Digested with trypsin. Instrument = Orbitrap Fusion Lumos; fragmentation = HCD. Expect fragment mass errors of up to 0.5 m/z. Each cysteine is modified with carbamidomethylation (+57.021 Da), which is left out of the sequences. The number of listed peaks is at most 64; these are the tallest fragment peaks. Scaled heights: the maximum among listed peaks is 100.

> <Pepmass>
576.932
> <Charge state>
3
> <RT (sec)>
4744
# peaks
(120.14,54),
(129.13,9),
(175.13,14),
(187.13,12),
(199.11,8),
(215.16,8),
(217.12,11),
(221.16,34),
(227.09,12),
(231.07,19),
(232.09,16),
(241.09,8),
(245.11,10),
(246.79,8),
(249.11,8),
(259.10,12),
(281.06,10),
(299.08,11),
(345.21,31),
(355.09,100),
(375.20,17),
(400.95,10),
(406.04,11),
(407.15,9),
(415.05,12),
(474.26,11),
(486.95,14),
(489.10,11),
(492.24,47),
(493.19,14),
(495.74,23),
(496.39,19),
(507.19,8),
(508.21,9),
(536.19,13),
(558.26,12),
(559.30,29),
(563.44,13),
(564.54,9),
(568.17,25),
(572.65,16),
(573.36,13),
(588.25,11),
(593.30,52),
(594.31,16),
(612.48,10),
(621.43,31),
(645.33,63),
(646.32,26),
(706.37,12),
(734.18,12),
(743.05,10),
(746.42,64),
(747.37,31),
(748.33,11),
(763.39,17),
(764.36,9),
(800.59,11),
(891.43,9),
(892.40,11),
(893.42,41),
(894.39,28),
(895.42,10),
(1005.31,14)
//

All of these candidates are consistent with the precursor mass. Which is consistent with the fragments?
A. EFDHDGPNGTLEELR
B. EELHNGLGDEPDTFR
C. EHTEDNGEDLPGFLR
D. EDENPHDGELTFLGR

D; EDENPHDGELTFLGR. The number of matched b and y ions is 3 for A, 4 for B, 7 for C and 14 for D.

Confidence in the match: very high, 99%
Peak labels:
120.14	imm F
175.13	y(1)
217.12	a(2)
227.09	b(2)-H2O
232.09	y(2)
245.11	b(2)
246.79	y(4)(2+)
345.21	y(3)
474.26	y(4)-H2O
492.24	y(4)
493.19	y(4) M+1
568.17	b(5)-NH3
593.30	y(5)
594.31	y(5) M+1
621.43	y(11)(2+)
706.37	y(6)
743.05	y(13)(2+)
800.59	y(14)(2+)
892.40	y(8)
1005.31	b(9)-H2O